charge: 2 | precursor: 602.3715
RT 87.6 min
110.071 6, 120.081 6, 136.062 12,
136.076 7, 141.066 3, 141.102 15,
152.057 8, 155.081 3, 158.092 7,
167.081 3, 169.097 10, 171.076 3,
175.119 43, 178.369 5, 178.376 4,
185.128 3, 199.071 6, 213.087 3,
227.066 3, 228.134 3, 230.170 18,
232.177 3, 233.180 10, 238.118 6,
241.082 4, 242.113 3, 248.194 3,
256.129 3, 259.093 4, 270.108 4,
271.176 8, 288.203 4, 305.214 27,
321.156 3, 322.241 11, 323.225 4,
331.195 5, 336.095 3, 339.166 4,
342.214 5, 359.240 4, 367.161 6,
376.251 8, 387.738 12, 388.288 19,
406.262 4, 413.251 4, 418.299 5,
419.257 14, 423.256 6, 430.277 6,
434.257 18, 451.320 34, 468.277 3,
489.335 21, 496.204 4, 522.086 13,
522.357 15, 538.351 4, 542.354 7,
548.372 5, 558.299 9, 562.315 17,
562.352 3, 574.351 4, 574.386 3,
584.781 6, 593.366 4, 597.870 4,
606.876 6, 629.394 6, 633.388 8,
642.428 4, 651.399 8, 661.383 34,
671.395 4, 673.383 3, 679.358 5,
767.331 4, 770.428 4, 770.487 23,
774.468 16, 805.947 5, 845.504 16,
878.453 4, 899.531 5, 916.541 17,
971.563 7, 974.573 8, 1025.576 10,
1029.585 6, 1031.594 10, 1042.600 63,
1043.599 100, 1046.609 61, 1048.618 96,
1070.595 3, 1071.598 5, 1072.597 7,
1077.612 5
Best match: [+304.2071]-EQVIAALR
P(correct): 98%
Elemental formula: C47[13C]7H95N13[15N]2O15 | Theoretical neutral mass: 1202.7308 Da | Error: -1.9 ppm | Explained intensity: 24% | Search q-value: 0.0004 | Precursor neutral mass: 1202.728 Da
Annotated peaks: y_1-NH3 = 158.092, y_1 = 175.119, y_2-NH3 = 271.176, y_2 = 288.203, intact tag = 305.214, y_3-NH3 = 342.214, y_3 = 359.240, a_1 = 406.262, y_4-NH3 = 413.251, y_4 = 430.277, b_1 = 434.257, b_2 = 562.315, p-H2O^2 = 593.366, a_3 = 633.388, y_6 = 642.428, b_3 = 661.383, y_7 = 770.487, b_4 = 774.468, b_5 = 845.504, b_6 = 916.541

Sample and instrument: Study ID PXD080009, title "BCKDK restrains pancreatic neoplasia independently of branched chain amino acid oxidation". The sample comes from Mus musculus. Mouse pancreas tissue from a KRAS G12D PanIN model was analysed to study the role of BCKDK and BCKDH complex loss in pancreatic neoplasia. Phosphopeptides were enriched and quantified with TMT 16-plex labelling. Proteolysis was carried out with trypsin. Spectra from Orbitrap Fusion Lumos, fragmentation method HCD.